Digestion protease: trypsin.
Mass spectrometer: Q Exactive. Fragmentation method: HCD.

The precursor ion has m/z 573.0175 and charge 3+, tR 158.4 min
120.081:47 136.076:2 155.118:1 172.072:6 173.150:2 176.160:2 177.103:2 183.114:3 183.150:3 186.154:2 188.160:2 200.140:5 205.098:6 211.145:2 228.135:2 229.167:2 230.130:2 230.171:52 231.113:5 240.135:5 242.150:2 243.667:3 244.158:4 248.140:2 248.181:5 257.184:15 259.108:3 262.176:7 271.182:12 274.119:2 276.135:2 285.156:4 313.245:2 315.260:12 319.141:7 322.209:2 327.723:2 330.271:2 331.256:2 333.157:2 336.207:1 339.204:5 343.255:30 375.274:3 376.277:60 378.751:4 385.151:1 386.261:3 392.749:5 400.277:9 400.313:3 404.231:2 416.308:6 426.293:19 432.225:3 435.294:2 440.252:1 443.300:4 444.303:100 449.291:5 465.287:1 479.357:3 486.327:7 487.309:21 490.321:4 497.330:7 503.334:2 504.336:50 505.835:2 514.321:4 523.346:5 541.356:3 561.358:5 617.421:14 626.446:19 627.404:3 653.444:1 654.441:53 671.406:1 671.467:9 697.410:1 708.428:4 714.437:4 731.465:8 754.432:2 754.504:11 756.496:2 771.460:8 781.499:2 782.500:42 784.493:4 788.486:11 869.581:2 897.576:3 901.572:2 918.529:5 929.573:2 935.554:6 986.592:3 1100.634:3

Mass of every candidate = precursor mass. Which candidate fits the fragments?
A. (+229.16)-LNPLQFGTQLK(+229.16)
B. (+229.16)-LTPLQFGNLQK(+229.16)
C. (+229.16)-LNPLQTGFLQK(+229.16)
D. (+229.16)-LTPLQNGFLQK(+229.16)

B
Matched ions (b and y): 4 for A, 14 for B, 5 for C and 10 for D.

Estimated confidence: 0.99
Matched peaks: F immonium 120.081, internal GN 172.072, internal FG-28 177.103, internal PL-28 183.150, internal NL-28 200.140, internal FG 205.098, internal PL 211.145, internal NL 228.135, intact tag 230.171, internal LQ 242.150, y2-17(2+) 244.158, internal QF-28 248.140, internal QF 276.135, internal GNL 285.156, a1 315.260, internal FGN 319.141, internal QFG 333.157, internal PLQ 339.204, b1 343.255, y1 376.277, a2 416.308, b2-18 426.293, internal FGNL 432.225, internal TPLQ 440.252, b2 444.303, y2-18 486.327, y2-17 487.309, y2 504.336, b3-18 523.346, b3 541.356, y3 617.421, a4 626.446, b4 654.441, y4-17 714.437, y4 731.465, a5 754.504, y5-17 771.460, b5 782.500, y5 788.486, a6 901.572, y6-17 918.529, b6 929.573, y6 935.554, b7 986.592, b8 1100.634